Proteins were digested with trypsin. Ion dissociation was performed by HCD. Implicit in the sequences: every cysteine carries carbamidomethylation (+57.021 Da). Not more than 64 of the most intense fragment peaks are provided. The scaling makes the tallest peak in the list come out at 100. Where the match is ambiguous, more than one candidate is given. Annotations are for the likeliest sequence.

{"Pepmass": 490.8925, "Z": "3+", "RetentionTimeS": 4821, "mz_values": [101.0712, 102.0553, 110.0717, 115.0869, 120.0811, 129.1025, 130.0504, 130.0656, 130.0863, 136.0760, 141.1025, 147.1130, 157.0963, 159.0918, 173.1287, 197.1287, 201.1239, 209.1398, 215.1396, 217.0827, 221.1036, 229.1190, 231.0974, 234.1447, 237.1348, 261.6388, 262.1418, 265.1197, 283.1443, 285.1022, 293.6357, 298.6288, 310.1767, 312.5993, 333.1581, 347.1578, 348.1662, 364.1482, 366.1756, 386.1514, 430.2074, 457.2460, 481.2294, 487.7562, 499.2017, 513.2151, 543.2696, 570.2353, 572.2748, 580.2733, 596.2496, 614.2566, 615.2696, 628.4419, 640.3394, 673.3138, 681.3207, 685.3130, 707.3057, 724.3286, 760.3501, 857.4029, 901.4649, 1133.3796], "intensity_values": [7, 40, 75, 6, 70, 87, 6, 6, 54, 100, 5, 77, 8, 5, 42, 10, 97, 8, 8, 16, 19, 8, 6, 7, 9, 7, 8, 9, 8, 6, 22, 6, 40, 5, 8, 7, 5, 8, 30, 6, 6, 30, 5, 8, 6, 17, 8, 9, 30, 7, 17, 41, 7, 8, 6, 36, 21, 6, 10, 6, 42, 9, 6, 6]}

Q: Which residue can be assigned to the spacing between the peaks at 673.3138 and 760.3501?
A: Peak-to-peak difference 87.0363; matches serine (S), residue mass 87.0320.

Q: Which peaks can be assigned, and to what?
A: y1 +K at 147.1130, y2 +Y at 310.1767, y3 +F at 457.2460, y4 +D at 572.2748, y5 +T at 673.3138, y6 +S at 760.3501, y7 +P at 857.4029, b2 +DI at 229.1190, b3 +H at 366.1756, b4 +M[Oxidation] at 513.2151, b5 +T at 614.2566, y1-H2O at 129.1025, y1-NH3 at 130.0863, b3-H2O at 348.1662, b5-H2O at 596.2496, b5-H2O++ at 298.6288, b6-H2O++ at 347.1578, a2 at 201.1239, int. TD at 217.0827, int. HM[Oxidation] at 285.1022, int. TDF at 364.1482, int. HM[Oxidation]T at 386.1514, imm. H at 110.0717, imm. F at 120.0811, imm. Y at 136.0760

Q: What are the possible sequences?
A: {"DIHM[Oxidation]TPSTDFYK": "99%"}